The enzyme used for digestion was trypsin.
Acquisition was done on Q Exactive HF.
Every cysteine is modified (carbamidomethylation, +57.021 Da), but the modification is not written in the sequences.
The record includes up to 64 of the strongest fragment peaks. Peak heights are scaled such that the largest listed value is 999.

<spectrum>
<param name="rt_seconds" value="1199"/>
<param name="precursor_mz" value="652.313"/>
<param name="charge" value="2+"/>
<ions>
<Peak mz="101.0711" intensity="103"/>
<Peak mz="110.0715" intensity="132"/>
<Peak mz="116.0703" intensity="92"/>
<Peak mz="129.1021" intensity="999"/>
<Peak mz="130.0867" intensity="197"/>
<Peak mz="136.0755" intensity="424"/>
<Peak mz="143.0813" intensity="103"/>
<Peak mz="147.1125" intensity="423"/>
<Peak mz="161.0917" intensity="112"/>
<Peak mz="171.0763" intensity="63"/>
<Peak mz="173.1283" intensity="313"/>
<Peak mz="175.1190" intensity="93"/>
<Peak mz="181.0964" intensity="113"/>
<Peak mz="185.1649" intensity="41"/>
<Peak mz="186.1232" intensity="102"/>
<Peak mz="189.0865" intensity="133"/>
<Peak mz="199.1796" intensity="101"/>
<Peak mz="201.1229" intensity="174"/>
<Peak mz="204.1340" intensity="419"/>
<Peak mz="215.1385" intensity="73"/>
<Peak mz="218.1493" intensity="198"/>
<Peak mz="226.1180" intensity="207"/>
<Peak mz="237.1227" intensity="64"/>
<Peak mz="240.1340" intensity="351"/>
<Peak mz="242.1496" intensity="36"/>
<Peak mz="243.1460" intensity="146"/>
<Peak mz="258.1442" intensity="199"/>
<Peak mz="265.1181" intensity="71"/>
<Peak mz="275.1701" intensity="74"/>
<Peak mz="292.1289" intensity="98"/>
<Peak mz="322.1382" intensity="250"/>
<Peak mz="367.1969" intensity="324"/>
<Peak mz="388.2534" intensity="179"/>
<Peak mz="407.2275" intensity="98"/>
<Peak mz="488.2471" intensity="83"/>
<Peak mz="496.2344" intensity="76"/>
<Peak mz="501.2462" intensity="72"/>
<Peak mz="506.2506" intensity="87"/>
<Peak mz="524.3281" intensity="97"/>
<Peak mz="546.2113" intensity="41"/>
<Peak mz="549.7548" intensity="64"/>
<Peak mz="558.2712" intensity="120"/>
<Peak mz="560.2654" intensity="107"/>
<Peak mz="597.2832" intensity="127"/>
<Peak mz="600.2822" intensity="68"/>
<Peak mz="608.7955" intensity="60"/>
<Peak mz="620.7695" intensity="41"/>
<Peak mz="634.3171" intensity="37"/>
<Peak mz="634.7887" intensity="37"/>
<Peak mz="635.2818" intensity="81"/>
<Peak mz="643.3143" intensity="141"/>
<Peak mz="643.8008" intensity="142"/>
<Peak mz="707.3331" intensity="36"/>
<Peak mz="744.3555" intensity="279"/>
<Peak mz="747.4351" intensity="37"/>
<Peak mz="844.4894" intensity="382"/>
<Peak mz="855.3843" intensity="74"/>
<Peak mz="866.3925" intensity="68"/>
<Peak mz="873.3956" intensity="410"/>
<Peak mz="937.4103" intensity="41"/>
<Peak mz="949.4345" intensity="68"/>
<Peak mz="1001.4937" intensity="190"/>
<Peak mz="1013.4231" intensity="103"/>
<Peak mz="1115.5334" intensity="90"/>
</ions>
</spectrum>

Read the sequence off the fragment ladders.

The neutral mass calculated from the precursor m/z 652.313 and charge 2+ is 1302.611 Da.

Series: y; read from: C-terminus; start: water plus a proton (19.018):
y1 147.1125: +128.0947 = K
y2 204.1340: +57.0215 = G
y3 367.1969: +163.0629 = Y
y4 496.2344: +129.0375 = E
y5 597.2832: +101.0488 = T
y6 744.3555: +147.0723 = F
y7 873.3956: +129.0401 = E
y8 1001.4937: +128.0981 = K
y9 1115.5334: +114.0397 = N
Difference between MH+ and the last y ion: 188.09 = a gap, perhaps S + T

b series, N-terminal residue first, counted from a proton (1.007):
b2 189.0865: +188.0792 = a gap, perhaps G + M, or S + T
b(n) 560.2654: +371.1789 = a gap (residues unknown)
b(n) 707.3331: +147.0677 = F

Sequence with mass gaps: (188.0792 Da)NKEFTEYGK.

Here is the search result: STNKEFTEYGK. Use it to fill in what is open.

188.0792: ST, 188.080 by calculation
Peptide mass: 1302.609 Da (calculated).

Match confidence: firm, 99%
Peak annotations: {"y1-H2O+": 129.1021, "y1-NH3+": 130.0867, "immonium Y": 136.0755, "y1+": 147.1125, "a2+": 161.0917, "b2-H2O+": 171.0763, "y2-H2O+": 186.1232, "b2+": 189.0865, "y2+": 204.1340, "int. KE-H2O": 240.1340, "int. NK": 243.1460, "int. KE": 258.1442, "y3+": 367.1969, "y4+": 496.2344, "y8++": 501.2462, "y9-NH3++": 549.7548, "y9++": 558.2712, "b5+": 560.2654, "y5+": 597.2832, "y10-NH3++": 600.2822, "y10++": 608.7955, "precursor-NH3++": 643.8008, "b6+": 707.3331, "y6+": 744.3555, "y7-H2O+": 855.3843, "y7+": 873.3956, "y8+": 1001.4937, "y9+": 1115.5334}